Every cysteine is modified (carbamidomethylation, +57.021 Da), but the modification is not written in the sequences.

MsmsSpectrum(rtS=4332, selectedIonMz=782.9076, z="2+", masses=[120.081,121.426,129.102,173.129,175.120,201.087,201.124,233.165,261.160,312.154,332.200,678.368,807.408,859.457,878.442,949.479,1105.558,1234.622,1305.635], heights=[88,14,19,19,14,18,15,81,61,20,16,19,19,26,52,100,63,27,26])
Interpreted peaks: 175.120 = y1 +R | 201.124 = b2 +LS | 878.442 = b8 | 1105.558 = b10 +NI | 173.129 = a2 | 120.081 = F immonium
Candidates, best first: {"LSASTFRDNIDAVR": "high, 90%"}
Molecular formula: C66H109N21O23 | Share of listed intensity explained: 36% | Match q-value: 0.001

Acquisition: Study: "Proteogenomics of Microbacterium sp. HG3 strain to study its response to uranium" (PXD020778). Taxonomy: Microbacterium sp. Sample conditions: strain: HG3. Peptides were generated by digestion with trypsin. The experiment used Q Exactive HF as its mass spectrometer.